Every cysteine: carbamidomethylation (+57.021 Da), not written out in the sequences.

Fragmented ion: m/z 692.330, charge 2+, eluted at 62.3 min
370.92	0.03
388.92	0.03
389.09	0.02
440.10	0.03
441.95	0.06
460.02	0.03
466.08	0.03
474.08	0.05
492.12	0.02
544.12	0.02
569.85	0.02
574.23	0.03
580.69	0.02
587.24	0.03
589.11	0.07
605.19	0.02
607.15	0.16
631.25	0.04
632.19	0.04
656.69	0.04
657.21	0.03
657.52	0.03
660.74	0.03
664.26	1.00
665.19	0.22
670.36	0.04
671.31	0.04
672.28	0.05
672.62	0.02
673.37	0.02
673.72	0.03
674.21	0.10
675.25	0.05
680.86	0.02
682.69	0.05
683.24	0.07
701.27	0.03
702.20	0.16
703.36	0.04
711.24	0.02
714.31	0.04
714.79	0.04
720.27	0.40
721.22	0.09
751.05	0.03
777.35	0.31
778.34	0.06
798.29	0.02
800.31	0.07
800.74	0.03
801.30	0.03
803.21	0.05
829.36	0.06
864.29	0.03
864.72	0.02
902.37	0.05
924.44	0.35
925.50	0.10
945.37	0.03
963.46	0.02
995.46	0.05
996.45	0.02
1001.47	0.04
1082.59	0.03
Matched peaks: b4 at 389.09; b5 at 460.02; y3 at 466.08; b6-H2O at 589.11; b6 at 607.15; y5 at 664.26; y5+i at 665.19; b7-H2O at 702.20; b7-H2O+i at 703.36; b7 at 720.27; b7+i at 721.22; y6 at 777.35; y6+i at 778.34; y7 at 924.44; y7+i at 925.50; y8 at 995.46; y8+i at 996.45; y9 at 1082.59
Assignment: DDASAFIPTYQR (0.99)
Mods: none
Formula: C61H90N16O21
Matched intensity: 65%
Backbone bonds with an ion: 6 of 11
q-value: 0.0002
Observed mass: 1382.645 Da

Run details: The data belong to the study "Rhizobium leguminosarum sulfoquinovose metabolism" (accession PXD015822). Taxon: Rhizobium cf. leguminosarum. The protease used was trypsin. Mass spectrometer LTQ Orbitrap Elite, fragmentation CID. Expect fragment mass errors of up to 0.5 m/z.